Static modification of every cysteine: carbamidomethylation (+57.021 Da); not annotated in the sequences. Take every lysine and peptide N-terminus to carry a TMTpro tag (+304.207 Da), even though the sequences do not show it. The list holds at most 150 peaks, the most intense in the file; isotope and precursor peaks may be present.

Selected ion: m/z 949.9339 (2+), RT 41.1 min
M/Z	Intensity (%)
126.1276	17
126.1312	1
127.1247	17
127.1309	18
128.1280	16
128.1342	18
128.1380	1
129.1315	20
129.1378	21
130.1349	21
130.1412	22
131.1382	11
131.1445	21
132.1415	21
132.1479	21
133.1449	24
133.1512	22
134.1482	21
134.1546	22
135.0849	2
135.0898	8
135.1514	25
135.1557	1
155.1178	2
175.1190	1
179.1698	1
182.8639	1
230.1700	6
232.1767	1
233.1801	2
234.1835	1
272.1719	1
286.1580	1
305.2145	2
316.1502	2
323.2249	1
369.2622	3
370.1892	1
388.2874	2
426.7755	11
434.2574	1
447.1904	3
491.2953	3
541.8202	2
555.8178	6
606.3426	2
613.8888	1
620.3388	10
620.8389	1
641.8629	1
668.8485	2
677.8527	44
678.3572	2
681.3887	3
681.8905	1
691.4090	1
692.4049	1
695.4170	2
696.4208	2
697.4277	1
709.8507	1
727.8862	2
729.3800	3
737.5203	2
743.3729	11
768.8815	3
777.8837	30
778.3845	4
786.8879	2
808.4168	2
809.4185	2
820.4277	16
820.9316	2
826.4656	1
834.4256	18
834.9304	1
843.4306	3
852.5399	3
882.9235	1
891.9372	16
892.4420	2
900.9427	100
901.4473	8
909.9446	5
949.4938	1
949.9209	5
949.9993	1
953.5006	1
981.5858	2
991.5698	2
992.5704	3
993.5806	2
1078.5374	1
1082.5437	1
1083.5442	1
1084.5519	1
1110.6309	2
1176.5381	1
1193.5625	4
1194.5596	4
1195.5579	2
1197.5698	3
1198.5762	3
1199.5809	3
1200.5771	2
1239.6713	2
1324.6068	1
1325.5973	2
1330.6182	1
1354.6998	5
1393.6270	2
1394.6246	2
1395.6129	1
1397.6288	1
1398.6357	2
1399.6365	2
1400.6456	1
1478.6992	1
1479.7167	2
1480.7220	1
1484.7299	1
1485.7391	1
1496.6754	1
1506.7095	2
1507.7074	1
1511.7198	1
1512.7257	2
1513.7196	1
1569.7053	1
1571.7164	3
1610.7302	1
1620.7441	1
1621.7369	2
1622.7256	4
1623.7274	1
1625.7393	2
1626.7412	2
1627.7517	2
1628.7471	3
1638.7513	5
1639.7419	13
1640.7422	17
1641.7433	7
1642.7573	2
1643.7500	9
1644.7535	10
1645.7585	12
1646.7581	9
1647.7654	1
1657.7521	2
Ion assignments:
b1 737.5203
b2 852.5399
b3 981.5858
b4 1110.6309
b5 1239.6713
b5 2+ 620.3388
b6 1354.6998
b6 2+ 677.8527
b7 1485.7391
b7 2+ 743.3729
y3-H3PO4 316.1502
y4-H3PO4 447.1904
b6-H2O 2+ 668.8485
b8-H3PO4 2+ 777.8837
b9-H3PO4 2+ 834.4256
p-H3PO4 2+ 900.9427
intact tag 305.2145
reporter 126.1276
reporter 126.1312
reporter 127.1247
reporter 127.1309
reporter 128.1280
reporter 128.1342
reporter 128.1380
reporter 129.1315
reporter 129.1378
reporter 130.1349
reporter 130.1412
reporter 131.1382
reporter 131.1445
reporter 132.1415
reporter 132.1479
reporter 133.1449
reporter 133.1512
reporter 134.1482
reporter 134.1546
reporter 135.1514
reporter 135.1557
b5 2+ M+1 620.8389
b6 2+ M+1 678.3572
b8-H3PO4 2+ M+1 778.3845
b9-H3PO4 2+ M+1 834.9304
p-H3PO4 2+ M+1 901.4473
Potential peptides: {"KDEEEDMS(ph)LD": "firm, 99%"}
Formula: C63[13C]14H126N13[15N]4O33PS
Theoretical neutral mass: 1897.8513 Da
Precursor error: +1.0 ppm
Intensity explained: 66%
Backbone bonds with an ion: 7 of 9
Taxon: Homo sapiens
Residues whose order the peaks leave open: S8-D10

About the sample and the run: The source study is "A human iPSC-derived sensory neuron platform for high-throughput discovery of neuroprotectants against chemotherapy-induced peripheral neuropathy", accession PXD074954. Organism: Homo sapiens. Conditions of this sample: run type: fraction series; extract: Fe-NTA phosphopeptide enrichment; fraction: 21. Cleavage enzyme: trypsin. Instrument: Orbitrap Ascend, HCD.